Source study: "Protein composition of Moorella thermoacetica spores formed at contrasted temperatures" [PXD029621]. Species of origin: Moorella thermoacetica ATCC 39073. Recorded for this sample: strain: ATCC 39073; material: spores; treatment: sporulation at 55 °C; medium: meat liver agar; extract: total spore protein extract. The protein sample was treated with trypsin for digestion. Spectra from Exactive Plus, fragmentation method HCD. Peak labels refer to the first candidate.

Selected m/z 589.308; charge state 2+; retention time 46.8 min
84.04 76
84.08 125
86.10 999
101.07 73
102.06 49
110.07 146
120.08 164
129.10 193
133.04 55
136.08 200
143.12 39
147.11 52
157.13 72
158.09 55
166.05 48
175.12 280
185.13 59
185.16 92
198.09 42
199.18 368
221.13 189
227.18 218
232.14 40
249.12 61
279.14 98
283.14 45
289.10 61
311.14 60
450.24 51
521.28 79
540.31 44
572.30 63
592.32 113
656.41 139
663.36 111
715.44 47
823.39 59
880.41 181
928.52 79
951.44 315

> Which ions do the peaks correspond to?
86.10 is imm L/I, 120.08 is imm F, 133.04 is imm C(cam), 157.13 is internal-LA-28, 158.09 is y1-17, 175.12 is y1, 185.13 is internal-LA, 199.18 is a2, 227.18 is b2, 232.14 is y2, 289.10 is internal-AGC[+57.0215], 450.24 is y4, 521.28 is y5, 592.32 is y6, 663.36 is y7, 823.39 is y8, 880.41 is y9, 951.44 is y10

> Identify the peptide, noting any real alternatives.
1. LLAGC[+57.0215]AAAAFGR: 99%